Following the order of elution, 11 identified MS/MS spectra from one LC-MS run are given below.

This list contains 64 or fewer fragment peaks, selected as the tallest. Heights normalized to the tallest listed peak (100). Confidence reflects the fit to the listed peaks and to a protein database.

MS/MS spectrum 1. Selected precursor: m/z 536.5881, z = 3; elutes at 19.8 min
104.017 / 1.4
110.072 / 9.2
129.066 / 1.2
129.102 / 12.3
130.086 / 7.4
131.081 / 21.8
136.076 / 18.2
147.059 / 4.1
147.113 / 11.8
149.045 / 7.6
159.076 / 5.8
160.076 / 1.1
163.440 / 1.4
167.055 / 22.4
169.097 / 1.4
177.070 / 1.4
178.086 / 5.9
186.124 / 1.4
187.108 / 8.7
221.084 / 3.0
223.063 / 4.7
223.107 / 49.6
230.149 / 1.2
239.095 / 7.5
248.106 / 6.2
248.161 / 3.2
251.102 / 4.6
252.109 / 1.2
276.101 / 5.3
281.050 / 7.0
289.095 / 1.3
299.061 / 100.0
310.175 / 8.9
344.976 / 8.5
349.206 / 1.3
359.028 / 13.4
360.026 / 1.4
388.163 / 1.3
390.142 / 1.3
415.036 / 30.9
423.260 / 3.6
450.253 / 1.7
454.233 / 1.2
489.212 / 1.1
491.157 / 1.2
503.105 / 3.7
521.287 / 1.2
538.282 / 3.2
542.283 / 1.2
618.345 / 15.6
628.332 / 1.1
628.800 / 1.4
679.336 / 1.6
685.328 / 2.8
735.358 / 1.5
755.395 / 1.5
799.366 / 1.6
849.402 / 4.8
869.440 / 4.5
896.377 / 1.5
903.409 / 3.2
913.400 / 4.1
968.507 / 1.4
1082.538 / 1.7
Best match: SYTC[+71.0371]NVNHPATTTK (confidence 0.90)
Peak annotations:
- y1, 147.113
- y2, 248.161
- y3, 349.206
- y4, 450.253
- y5, 521.287
- y6, 618.345
- y7, 755.395
- y8, 869.440
- y9, 968.507
- y10, 1082.538
- y11(2+), 628.800
- y12(2+), 679.336
- b2, 251.102
- y1-H2O, 129.102
- y1-NH3, 130.086
- y2-H2O, 230.149
- a2, 223.107
- int. C[+71.0371]NV, 388.163
- int. TC[+71.0371]N, 390.142
- int. TC[+71.0371]NV, 489.212
- immonium H, 110.072
- immonium Y, 136.076

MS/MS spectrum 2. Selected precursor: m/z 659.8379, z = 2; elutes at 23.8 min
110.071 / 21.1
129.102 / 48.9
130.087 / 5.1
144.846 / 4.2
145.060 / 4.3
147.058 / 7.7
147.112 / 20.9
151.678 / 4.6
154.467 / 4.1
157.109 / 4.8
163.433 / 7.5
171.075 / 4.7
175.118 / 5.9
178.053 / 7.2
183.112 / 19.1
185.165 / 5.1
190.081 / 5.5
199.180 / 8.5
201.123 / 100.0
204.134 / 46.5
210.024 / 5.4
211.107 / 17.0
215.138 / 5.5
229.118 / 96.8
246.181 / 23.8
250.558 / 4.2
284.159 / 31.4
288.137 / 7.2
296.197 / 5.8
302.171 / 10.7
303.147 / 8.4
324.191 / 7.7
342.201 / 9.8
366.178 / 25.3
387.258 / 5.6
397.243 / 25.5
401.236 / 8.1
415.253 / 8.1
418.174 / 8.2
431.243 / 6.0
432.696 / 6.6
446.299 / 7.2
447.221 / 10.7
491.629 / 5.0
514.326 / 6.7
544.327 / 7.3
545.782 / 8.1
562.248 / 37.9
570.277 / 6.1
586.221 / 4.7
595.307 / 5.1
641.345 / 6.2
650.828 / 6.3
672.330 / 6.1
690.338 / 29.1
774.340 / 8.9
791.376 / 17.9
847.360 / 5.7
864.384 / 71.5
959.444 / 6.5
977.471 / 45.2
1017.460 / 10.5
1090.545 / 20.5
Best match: EVILC[+71.0371]KDQDGK (confidence 0.90)
Organism: Sus scrofa
Peak annotations:
- y1, 147.112
- y2, 204.134
- y4, 447.221
- y5, 562.248
- y6, 690.338
- y7, 864.384
- y7(2+), 432.696
- y8, 977.471
- y9, 1090.545
- y9(2+), 545.782
- y10(2+), 595.307
- b2, 229.118
- b3, 342.201
- y1-H2O, 129.102
- y1-NH3, 130.087
- y6-H2O, 672.330
- y7-NH3, 847.360
- b2-H2O, 211.107
- b3-H2O, 324.191
- a2, 201.123
- prec-H2O(2+), 650.828
- int. LC[+71.0371], 288.137
- int. C[+71.0371]K, 303.147
- int. C[+71.0371]KD, 418.174

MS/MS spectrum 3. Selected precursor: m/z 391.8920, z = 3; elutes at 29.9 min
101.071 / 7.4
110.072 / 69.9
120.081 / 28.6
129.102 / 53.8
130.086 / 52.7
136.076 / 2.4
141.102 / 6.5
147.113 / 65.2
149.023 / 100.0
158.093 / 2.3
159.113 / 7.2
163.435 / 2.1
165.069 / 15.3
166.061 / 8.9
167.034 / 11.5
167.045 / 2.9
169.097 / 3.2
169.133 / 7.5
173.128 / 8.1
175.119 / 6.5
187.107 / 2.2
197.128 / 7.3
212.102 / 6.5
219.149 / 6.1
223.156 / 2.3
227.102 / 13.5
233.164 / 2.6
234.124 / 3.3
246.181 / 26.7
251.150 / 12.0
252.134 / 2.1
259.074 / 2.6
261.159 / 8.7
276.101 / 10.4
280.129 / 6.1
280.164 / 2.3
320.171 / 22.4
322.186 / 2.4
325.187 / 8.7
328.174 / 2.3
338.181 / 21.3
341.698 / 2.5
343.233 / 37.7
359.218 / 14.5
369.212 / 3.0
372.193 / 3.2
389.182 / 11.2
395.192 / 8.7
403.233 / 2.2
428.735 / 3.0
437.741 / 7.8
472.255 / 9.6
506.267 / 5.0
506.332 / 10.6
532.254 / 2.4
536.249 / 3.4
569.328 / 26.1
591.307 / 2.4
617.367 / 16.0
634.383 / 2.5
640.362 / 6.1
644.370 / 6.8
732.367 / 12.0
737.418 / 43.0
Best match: VSIHPAPEPVK (confidence 0.99)
Chemical formula: C54H88N14O15; Calculated mass: 1172.6554 Da; Order not fixed by the main ion series: V1-S2, P7-E8
Peak annotations:
- y1, 147.113
- y2, 246.181
- y3, 343.233
- y5, 569.328
- y6, 640.362
- y7, 737.418
- y7(2+), 369.212
- y8(2+), 437.741
- b2, 187.107
- y1-H2O, 129.102
- y1-NH3, 130.086
- y8-H2O(2+), 428.735
- b2-H2O, 169.097
- a2, 159.113
- int. PV-CO, 169.133
- int. PV, 197.128
- int. IH-CO, 223.156
- int. PE, 227.102
- int. IH, 251.150
- int. SIH-H2O, 320.171
- int. SIH, 338.181
- int. PAPE, 395.192
- immonium H, 110.072

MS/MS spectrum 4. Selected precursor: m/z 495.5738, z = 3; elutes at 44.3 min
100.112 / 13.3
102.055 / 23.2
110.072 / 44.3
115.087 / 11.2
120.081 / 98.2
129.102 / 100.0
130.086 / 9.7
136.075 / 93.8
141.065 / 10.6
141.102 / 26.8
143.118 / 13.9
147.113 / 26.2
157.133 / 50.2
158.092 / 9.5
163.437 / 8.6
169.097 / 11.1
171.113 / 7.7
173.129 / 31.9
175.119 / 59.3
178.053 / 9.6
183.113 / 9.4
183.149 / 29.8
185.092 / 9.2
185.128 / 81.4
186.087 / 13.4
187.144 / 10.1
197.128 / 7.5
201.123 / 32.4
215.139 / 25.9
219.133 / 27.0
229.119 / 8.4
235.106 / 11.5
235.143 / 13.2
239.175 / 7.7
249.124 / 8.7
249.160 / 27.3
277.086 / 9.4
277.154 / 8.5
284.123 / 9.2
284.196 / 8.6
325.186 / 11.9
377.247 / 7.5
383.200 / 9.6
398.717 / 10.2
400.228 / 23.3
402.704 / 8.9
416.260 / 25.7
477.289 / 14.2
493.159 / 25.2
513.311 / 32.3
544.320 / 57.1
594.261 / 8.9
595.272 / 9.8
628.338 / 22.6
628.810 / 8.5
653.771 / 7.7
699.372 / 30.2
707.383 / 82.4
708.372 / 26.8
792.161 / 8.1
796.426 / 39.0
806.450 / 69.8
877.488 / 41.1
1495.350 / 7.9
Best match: M[Oxidation]EDTPVPADLPQR (confidence 0.99)
Chemical formula: C62H101N17O23S; Calculated mass: 1483.6977 Da; Order not fixed by the main ion series: M1-E2, D3-T4, P5-V6, P11-Q12
Peak annotations:
- y1, 175.119
- y3, 400.228
- y4, 513.311
- y5, 628.338
- y6, 699.372
- y7, 796.426
- y7(2+), 398.717
- b2, 277.086
- b4, 493.159
- y1-NH3, 158.092
- y3-NH3, 383.200
- y8-H2O, 877.488
- immonium E, 102.055
Likely also present: LAVYQAGLR/2 at m/z 495.79, with b2 185.128, b3 284.196, y4 416.260, y5 544.320, y6 707.383, y7 806.450

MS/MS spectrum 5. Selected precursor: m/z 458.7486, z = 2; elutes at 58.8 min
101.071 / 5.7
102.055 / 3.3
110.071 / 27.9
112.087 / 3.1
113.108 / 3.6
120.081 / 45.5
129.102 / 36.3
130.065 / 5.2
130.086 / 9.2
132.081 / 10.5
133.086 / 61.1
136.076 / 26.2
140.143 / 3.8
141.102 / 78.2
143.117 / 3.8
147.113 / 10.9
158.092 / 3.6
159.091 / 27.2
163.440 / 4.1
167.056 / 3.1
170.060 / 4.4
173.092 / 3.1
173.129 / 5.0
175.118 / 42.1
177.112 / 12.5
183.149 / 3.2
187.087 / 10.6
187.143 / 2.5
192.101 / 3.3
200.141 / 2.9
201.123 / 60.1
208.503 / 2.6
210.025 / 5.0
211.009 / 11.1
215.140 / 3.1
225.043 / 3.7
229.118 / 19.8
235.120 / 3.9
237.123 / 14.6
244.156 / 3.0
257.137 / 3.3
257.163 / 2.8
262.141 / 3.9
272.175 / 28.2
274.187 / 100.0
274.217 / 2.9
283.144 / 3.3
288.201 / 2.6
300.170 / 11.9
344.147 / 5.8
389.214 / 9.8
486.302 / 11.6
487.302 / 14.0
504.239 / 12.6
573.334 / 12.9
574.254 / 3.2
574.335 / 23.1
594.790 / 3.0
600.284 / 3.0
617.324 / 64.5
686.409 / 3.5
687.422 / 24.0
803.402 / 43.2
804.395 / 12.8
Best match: IWLDDVR (confidence 0.99)
Chemical formula: C42H65N11O12; Calculated mass: 915.4814 Da; Order not fixed by the main ion series: none
Peak annotations:
- y1, 175.118
- y2, 274.187
- y3, 389.214
- y4, 504.239
- y5, 617.324
- y6, 803.402
- b2, 300.170
- y1-NH3, 158.092
- y2-NH3, 257.163
- a2, 272.175
- int. LDD, 344.147
- immonium R-NH3, 112.087
- immonium W, 159.091

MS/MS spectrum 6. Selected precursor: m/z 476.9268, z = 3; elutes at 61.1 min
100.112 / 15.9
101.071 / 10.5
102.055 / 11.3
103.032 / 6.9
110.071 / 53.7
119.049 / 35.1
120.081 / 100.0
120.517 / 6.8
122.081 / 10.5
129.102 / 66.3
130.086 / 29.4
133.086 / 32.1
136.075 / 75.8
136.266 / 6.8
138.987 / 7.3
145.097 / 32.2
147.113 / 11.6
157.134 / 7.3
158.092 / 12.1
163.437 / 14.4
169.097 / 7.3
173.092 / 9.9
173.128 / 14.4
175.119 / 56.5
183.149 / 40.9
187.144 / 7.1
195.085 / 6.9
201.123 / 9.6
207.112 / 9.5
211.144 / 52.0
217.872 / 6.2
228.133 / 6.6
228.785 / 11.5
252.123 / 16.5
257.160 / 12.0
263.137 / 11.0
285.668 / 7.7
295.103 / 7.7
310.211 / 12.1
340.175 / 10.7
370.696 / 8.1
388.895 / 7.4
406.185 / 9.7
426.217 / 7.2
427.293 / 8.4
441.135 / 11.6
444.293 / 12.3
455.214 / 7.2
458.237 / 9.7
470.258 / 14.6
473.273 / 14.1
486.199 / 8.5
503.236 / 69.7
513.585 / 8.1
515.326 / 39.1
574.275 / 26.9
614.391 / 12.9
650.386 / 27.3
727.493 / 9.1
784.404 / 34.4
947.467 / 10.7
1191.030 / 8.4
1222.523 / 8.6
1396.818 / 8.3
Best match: TAPLVYPLAPC[+71.0371]GR (confidence 0.90)
Organism: Sus scrofa
Peak annotations:
- y1, 175.119
- y3, 406.185
- y4, 503.236
- y4(2+), 252.123
- y5, 574.275
- y7, 784.404
- y8, 947.467
- b2, 173.092
- y1-NH3, 158.092
- y3-NH3(2+), 195.085
- a2, 145.097
- int. PLV, 310.211
- int. PLVY, 473.273
- immonium Y, 136.075

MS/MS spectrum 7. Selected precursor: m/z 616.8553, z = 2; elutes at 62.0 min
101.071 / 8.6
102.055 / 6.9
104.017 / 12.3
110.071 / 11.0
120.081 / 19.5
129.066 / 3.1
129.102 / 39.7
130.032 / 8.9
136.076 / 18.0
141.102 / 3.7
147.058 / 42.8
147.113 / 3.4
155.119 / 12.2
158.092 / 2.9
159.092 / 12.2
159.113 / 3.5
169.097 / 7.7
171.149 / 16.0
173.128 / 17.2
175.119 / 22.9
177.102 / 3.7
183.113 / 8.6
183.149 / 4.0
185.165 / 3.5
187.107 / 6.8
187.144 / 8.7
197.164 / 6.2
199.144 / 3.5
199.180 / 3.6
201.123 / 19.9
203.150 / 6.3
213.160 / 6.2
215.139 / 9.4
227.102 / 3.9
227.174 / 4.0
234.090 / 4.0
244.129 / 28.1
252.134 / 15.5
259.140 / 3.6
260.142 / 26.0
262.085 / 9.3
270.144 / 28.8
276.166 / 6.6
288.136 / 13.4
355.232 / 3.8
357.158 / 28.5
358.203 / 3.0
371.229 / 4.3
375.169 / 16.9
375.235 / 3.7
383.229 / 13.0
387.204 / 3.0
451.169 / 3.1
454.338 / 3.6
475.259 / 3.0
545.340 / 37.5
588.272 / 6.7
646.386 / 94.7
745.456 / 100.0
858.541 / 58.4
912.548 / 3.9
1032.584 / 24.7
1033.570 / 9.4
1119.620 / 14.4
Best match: LSC[+71.0371]LVTGLVTR (confidence 0.90)
Peak annotations:
- y1, 175.119
- y2, 276.166
- y3, 375.235
- y5, 545.340
- y6, 646.386
- y7, 745.456
- y8, 858.541
- y9, 1032.584
- y10, 1119.620
- b2, 201.123
- b3, 375.169
- y1-NH3, 158.092
- y2-NH3, 259.140
- b2-H2O, 183.113
- b3-H2O, 357.158
- a2, 173.128
- int. LV-CO, 185.165
- int. LV, 213.160
- int. SC[+71.0371]-CO, 234.090
- int. C[+71.0371]L-CO, 260.142
- int. SC[+71.0371], 262.085
- int. C[+71.0371]L, 288.136
- int. LVTG, 371.229
- int. C[+71.0371]LV, 387.204

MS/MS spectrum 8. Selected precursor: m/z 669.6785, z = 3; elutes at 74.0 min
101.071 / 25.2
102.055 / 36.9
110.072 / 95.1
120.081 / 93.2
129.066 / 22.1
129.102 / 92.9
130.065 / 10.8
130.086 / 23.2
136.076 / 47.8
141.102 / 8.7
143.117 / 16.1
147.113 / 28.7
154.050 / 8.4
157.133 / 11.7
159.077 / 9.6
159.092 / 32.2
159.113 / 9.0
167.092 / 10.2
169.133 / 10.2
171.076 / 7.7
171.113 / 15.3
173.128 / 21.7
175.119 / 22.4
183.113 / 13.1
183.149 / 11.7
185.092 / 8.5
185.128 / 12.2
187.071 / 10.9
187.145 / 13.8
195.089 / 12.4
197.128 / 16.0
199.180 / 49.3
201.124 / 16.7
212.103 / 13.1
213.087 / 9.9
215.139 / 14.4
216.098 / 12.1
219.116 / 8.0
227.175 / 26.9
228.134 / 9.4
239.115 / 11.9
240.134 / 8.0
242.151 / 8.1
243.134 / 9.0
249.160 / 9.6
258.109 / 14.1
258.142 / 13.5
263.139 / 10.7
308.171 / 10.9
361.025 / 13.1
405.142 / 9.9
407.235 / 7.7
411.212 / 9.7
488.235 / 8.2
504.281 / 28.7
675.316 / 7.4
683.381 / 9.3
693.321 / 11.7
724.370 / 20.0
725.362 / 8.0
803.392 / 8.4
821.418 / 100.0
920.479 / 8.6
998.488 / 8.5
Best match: AGEM[Oxidation]VYIIGHVPPGFFEK (confidence 0.90)
Chemical formula: C95H139N21O25S; Calculated mass: 2005.9972 Da; Order not fixed by the main ion series: A1-G2, V5-H10, P13-E17
Peak annotations:
- y1, 147.113
- y6, 724.370
- y7, 821.418
- y7(2+), 411.212
- y8, 920.479
- b2, 129.066
- b3, 258.109
- b4, 405.142
- y1-H2O, 129.102
- y1-NH3, 130.086
- y2-H2O, 258.142
- a2, 101.071
- int. IG-CO, 143.117
- int. GE-CO, 159.077
- int. GH-CO, 167.092
- int. VP-CO, 169.133
- int. IG, 171.113
- int. GE, 187.071
- int. GH, 195.089
- int. VP, 197.128
- int. II-CO, 199.180
- int. II, 227.175
- int. VY, 263.139
- int. IGH, 308.171
- int. PPGFFE, 675.316
- immonium E, 102.055
- immonium H, 110.072
- immonium F, 120.081
- immonium Y, 136.076

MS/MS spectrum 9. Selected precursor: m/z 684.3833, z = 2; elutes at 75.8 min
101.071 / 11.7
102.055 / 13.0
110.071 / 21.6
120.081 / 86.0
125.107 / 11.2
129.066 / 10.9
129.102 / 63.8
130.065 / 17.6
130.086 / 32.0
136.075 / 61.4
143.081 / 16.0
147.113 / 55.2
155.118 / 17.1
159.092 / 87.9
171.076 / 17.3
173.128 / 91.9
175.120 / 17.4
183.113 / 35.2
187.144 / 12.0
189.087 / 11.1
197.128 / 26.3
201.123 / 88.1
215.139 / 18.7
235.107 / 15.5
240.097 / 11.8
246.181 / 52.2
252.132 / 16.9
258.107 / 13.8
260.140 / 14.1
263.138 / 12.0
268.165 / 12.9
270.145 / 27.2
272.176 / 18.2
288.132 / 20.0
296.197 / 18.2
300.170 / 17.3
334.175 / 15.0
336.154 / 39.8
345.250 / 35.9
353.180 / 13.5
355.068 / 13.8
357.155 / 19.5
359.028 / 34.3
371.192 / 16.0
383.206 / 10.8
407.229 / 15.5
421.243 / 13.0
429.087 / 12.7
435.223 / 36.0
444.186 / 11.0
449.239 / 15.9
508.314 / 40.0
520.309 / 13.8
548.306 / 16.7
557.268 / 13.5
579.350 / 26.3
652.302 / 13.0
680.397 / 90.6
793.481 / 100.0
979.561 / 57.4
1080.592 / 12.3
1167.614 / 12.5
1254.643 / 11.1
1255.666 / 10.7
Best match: LSSTWLTAYVVK (confidence 0.99)
Chemical formula: C65H102N14O18; Calculated mass: 1366.7497 Da; Order not fixed by the main ion series: L1-S2, S3-T4
Peak annotations:
- y1, 147.113
- y2, 246.181
- y3, 345.250
- y4, 508.314
- y5, 579.350
- y6, 680.397
- y7, 793.481
- y8, 979.561
- b2, 201.123
- y1-H2O, 129.102
- y1-NH3, 130.086
- b2-H2O, 183.113
- b3-H2O, 270.145
- b4-H2O, 371.192
- b5-H2O, 557.268
- a2, 173.128
- int. ST-H2O, 171.076
- int. LT-CO, 187.144
- int. ST, 189.087
- int. LT-H2O, 197.128
- int. LT, 215.139
- int. AY, 235.107
- int. TW-CO, 260.140
- int. YV, 263.138
- int. WL-CO, 272.176
- int. TW, 288.132
- int. WL, 300.170
- int. AYV, 334.175
- int. TAY, 336.154
- int. TAYV, 435.223
- int. LTAY, 449.239
- immonium Y, 136.075
- immonium W, 159.092

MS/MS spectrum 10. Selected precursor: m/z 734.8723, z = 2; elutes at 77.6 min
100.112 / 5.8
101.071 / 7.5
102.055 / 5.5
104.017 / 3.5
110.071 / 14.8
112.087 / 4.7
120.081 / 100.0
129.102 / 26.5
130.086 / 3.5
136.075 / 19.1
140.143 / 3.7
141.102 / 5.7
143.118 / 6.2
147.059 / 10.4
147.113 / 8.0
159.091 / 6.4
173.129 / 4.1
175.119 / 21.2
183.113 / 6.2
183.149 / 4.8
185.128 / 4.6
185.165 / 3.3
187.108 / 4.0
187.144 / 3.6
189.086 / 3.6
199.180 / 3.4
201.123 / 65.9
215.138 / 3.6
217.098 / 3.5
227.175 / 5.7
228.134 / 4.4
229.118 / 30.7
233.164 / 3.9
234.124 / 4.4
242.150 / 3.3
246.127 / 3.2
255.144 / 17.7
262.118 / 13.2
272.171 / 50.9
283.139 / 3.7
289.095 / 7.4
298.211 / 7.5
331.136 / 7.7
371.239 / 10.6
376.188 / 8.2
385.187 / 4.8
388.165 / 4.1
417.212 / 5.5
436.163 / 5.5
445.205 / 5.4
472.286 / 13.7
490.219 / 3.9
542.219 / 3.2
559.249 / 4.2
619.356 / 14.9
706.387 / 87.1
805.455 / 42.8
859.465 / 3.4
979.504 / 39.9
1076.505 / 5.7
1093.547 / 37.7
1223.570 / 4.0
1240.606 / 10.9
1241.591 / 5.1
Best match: DLFNC[+71.0371]VSFTVPR (confidence 0.90)
Peak annotations:
- y1, 175.119
- y2, 272.171
- y3, 371.239
- y4, 472.286
- y5, 619.356
- y6, 706.387
- y7, 805.455
- y8, 979.504
- y9, 1093.547
- y10, 1240.606
- b2, 229.118
- b3, 376.188
- y2-NH3, 255.144
- a2, 201.123
- int. VS, 187.108
- int. FN-CO, 234.124
- int. FN, 262.118
- int. NC[+71.0371], 289.095
- int. NC[+71.0371]V, 388.165
- int. FNC[+71.0371], 436.163
- immonium R-NH3, 112.087
- immonium F, 120.081

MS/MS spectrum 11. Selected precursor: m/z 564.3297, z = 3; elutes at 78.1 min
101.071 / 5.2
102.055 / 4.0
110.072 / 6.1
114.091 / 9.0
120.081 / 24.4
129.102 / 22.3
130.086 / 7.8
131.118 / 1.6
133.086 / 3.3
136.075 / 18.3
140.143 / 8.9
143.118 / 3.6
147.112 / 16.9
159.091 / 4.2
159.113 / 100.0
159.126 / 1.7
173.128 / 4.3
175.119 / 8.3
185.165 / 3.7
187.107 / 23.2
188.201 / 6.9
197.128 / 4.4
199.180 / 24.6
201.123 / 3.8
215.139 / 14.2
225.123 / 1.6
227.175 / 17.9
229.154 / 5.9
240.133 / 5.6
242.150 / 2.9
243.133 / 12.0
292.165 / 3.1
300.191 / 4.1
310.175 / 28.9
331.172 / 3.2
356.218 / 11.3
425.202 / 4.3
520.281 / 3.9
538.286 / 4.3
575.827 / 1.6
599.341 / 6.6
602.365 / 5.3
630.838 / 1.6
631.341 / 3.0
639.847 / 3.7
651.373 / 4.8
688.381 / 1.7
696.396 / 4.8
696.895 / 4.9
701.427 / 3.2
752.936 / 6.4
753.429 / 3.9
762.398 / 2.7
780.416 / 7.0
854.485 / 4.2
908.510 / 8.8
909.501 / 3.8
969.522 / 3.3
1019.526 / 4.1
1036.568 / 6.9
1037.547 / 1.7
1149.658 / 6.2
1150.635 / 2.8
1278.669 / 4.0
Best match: SVLLEIQKELLDYK (confidence 0.90)
Chemical formula: C78H131N17O24; Calculated mass: 1689.9553 Da; Order not fixed by the main ion series: S1-V2
Peak annotations:
- y1, 147.112
- y2, 310.175
- y3, 425.202
- y4, 538.286
- y5, 651.373
- y6, 780.416
- y7, 908.510
- y8, 1036.568
- y9, 1149.658
- y10(2+), 639.847
- y11(2+), 696.396
- y12(2+), 752.936
- b2, 187.107
- b3, 300.191
- y1-H2O, 129.102
- y1-NH3, 130.086
- y2-H2O, 292.165
- y4-H2O, 520.281
- y6-H2O, 762.398
- y8-NH3, 1019.526
- y10-H2O(2+), 630.838
- y10-NH3(2+), 631.341
- a2, 159.113
- int. LL-CO, 199.180
- int. LE-CO, 215.139
- int. LE-H2O, 225.123
- int. LL, 227.175
- int. IQ, 242.150
- int. LE, 243.133
- int. LLE, 356.218
- immonium Q, 101.071
- immonium E, 102.055
- immonium Y, 136.075
- y11(2+)+i, 696.895

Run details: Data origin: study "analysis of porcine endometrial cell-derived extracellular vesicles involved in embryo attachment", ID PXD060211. This one is from Sus scrofa domesticus. Enzymatic digestion was performed using trypsin. The mass spectrometer used for acquisition was Q Exactive.